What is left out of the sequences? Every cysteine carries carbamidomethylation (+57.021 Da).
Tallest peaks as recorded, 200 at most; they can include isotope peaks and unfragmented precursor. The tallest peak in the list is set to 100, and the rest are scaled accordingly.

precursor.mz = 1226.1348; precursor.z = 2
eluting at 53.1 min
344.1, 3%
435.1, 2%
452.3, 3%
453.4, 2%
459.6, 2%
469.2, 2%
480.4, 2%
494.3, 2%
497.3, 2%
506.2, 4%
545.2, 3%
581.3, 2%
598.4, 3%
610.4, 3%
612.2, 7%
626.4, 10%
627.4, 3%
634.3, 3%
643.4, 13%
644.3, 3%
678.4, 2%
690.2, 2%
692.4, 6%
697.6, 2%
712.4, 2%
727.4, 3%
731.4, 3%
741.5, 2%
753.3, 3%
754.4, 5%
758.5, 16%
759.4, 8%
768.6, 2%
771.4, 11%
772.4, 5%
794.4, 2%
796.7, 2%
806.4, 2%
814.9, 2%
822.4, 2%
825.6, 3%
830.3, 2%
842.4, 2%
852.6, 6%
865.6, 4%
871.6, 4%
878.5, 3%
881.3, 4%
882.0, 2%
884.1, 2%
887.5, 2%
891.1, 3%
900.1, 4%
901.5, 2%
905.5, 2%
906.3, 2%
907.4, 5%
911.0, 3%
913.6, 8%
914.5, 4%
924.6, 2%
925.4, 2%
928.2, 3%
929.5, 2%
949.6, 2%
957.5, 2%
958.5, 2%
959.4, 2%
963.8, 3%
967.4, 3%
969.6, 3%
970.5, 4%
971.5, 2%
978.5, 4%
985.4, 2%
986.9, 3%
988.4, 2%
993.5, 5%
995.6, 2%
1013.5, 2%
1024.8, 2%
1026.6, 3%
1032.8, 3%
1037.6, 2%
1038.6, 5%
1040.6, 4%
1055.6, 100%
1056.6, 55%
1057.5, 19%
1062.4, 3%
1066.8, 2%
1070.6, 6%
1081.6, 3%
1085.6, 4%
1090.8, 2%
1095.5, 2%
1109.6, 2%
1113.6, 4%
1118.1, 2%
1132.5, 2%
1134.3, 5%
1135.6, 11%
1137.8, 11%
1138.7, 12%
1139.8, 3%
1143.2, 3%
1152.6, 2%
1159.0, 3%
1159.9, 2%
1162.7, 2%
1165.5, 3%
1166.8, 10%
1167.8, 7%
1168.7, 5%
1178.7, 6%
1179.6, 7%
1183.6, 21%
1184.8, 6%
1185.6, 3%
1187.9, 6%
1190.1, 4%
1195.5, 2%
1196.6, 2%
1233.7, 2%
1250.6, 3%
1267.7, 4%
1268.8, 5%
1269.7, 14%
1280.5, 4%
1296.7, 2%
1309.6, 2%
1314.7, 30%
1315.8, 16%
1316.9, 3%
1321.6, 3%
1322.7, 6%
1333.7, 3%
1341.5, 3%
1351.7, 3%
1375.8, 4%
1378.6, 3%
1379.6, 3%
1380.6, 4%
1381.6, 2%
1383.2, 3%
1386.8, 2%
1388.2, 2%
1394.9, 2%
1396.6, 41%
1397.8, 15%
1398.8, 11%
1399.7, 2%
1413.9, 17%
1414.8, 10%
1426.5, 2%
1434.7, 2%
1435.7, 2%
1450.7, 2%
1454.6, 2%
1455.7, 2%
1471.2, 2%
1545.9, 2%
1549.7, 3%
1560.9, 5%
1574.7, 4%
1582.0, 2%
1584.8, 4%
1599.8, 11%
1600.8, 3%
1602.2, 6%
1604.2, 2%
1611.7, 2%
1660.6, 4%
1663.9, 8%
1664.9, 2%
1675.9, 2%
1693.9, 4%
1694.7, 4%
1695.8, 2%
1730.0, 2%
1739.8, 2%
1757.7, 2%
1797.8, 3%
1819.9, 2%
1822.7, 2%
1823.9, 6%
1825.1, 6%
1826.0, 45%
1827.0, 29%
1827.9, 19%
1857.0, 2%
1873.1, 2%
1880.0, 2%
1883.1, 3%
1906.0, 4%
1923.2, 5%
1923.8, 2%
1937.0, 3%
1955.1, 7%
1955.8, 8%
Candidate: AQILAEPEWVMQPSIDIQLNR, firm
Modified residues: none
Formula: C109H175N29O33S
Mass error: -3.2 ppm
Matched intensity: 46%
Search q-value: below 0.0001
Measured neutral mass: 2450.255 Da
Ion assignments:
1055.6: y9
1056.6: y9 iso1
1826.0: y15
1396.6: b12
1314.7: y11
1827.0: y15 iso1
1183.6: y10
1413.9: y12
1315.8: y11 iso1
758.5: y6
1397.8: b12 iso1
643.4: y5
1137.8: b10
1599.8: y13
1414.8: y12 iso1
626.4: b6
759.4: y6 iso1
1184.8: y10 iso1
852.6: b8
1268.8: b11
871.6: y7
1693.9: b15
1694.7: b15 iso1
1600.8: y13 iso1
1250.6: b11-H2O
644.3: y5 iso1
1378.6: b12-H2O
1937.0: y16-H2O
598.4: a6
627.4: b6 iso1
1037.6: y9-H2O
1675.9: b15-H2O

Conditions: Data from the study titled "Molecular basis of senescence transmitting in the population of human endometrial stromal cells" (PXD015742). Source species: Homo sapiens. Recorded for this sample: strain: endometrial stromal cells from menstrual blood; material: conditioned medium (secretome); treatment: sublethal H2O2 oxidative stress (senescent); time: 7 days after oxidative stress; medium: serum-free DMEM/F12, 16 h conditioning. Digested with trypsin. The instrument in this experiment was LTQ Orbitrap Velos. Expect fragment mass errors of up to 0.5 m/z.